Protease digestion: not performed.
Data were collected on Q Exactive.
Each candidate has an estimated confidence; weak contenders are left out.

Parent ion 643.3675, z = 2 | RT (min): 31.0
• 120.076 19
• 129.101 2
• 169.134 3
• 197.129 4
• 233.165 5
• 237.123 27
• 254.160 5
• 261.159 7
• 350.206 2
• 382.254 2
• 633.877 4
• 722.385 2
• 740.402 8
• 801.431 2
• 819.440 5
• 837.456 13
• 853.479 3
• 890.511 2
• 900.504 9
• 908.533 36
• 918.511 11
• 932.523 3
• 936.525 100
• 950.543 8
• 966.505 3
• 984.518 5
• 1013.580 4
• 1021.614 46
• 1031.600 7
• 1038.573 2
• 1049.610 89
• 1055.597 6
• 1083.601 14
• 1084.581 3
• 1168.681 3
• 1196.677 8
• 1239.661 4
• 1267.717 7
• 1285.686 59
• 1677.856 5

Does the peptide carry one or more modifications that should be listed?
Modifications to report: none.

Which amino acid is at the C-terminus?
Alanine (A)

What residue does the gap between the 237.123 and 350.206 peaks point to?
Between the peaks lies a gap of 113.083, matching leucine or isoleucine (L/I), for which the residue mass is 113.084.

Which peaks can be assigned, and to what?
237.123 = y2 +FA, 350.206 = y3 +I, 254.160 = b2 +RP, 382.254 = b3 +K, 740.402 = b7, 837.456 = b8 +P, 936.525 = b9 +V, 1049.610 = b10 +I, 1196.677 = b11 +F, 722.385 = b7-18, 819.440 = b8-18, 918.511 = b9-18, 1031.600 = b10-18, 908.533 = a9, 1021.614 = a10, 1168.681 = a11, 169.134 = PV-28 internal, 197.129 = PV internal, 233.165 = IF-28 internal, 261.159 = IF internal

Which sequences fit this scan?
RPKPSSSPVIFA, 0.99

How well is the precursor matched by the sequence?
From the calculated m/z, 643.3668, an error of +1.1 ppm follows.

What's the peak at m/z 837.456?
The signal at m/z 837.456 is annotated b8: the first 8 residues (RPKPSSSP), charge 1+.

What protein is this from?
Poly(rC)-binding protein 2 (PCBP2, Q15366), residues 183 to 194.

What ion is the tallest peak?
The signal at m/z 936.525 is annotated b9: the first 9 residues (RPKPSSSPV), charge 1+.